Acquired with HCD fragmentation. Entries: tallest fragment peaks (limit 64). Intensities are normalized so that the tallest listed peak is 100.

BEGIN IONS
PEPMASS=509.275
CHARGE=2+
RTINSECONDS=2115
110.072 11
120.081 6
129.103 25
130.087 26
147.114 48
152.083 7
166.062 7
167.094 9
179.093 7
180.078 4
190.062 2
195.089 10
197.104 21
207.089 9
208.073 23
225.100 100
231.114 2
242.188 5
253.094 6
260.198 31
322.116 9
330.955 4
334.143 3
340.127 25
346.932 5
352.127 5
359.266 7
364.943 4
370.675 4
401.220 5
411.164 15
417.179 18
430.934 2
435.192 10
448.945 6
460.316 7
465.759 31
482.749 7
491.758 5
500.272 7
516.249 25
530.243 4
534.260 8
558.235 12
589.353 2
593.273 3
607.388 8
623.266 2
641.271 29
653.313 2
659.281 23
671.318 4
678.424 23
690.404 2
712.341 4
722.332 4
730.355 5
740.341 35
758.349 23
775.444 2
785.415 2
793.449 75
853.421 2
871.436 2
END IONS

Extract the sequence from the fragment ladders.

At charge 2+, a precursor m/z of 509.275 gives a neutral mass of 1016.535 Da.

We read the y series from the C-terminus, starting from water plus a proton (19.018):
y1 147.114: +128.096 = K
y2 260.198: +113.084 = L/I
y3 359.266: +99.068 = V
y4 460.316: +101.050 = T
y5 607.388: +147.072 = F
y6 678.424: +71.036 = A
y7 793.449: +115.025 = D
From the final y ion to the full peptide (MH+): 224.09 = a mass that would fit H + S

b series, read from the N-terminus, starting from a proton (1.007):
b2 225.100: +224.093 = a mass that would fit H + S
b3 340.127: +115.027 = D
b4 411.164: +71.037 = A
b5 558.235: +147.071 = F
b6 659.281: +101.046 = T
b7 758.349: +99.068 = V
b8 871.436: +113.087 = L/I
Difference between MH+ less water and the last b ion: 128.10 = K

The steps fix (224.093 Da)DAFTVLK, where a mass stands for residues that they leave open. L is written for L/I.

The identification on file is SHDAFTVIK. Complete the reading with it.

SH accounts for the 224.093 gap (calc. 224.091).
The peptide's calculated mass is 1016.529 Da.

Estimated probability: 0.99
Explained peaks: 110.07 (immonium H), 120.08 (immonium F), 129.10 (y1-H2O), 130.09 (y1-NH3), 147.11 (y1), 197.10 (a2), 207.09 (b2-H2O), 225.10 (b2), 242.19 (y2-H2O), 253.09 (int(HD)), 260.20 (y2), 322.12 (b3-H2O), 334.14 (int(DAF)), 340.13 (b3), 359.27 (y3), 370.68 (b7-H2O²⁺), 411.16 (b4), 435.19 (int(DAFT)), 460.32 (y4), 465.76 (y8²⁺), 500.27 (precursor-H2O²⁺), 558.24 (b5), 607.39 (y5), 641.27 (b6-H2O), 659.28 (b6), 678.42 (y6), 730.36 (a7), 740.34 (b7-H2O), 758.35 (b7), 775.44 (y7-H2O), 793.45 (y7), 853.42 (b8-H2O), 871.44 (b8)